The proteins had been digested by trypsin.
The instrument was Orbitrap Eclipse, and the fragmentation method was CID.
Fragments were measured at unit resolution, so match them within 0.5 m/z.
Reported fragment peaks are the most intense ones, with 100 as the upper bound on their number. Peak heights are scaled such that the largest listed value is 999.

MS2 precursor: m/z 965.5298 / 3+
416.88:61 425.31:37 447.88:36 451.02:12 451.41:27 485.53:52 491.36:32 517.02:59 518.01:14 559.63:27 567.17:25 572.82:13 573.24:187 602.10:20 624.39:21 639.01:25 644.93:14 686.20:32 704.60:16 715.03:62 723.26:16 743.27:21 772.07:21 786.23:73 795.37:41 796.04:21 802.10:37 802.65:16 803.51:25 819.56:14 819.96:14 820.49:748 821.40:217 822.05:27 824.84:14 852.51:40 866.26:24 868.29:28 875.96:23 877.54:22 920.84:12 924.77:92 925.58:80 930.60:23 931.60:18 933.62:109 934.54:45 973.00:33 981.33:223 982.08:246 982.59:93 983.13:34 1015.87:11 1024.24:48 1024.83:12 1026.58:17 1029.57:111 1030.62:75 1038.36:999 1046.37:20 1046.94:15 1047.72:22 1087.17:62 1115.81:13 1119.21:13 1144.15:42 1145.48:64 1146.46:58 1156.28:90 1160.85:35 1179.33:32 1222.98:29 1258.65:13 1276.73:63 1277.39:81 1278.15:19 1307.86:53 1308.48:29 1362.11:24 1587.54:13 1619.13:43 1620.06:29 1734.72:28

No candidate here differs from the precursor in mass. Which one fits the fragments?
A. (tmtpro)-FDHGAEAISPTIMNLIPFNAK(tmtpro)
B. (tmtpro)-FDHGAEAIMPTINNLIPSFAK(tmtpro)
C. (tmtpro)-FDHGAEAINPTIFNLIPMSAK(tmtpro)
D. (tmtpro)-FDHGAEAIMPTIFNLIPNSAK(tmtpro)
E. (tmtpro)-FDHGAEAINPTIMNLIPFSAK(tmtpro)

D = (tmtpro)-FDHGAEAIMPTIFNLIPNSAK(tmtpro). The b and y ions that match come to 11 for A, 15 for B, 13 for C, 25 for D and 11 for E.

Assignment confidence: 0.99
Peak assignments: y1 (451.41), y5 (820.49), y6 (933.62), y8 (1160.85), y9 (1307.86), y12 (1619.13), b5²⁺ (416.88), b8²⁺ (573.24), b9 (1276.73), b9²⁺ (639.01), b14²⁺ (924.77), b15²⁺ (981.33), b16²⁺ (1038.36), y5-NH3 (803.51), y5 13C (821.40), y6 13C (934.54), y12 13C (1620.06)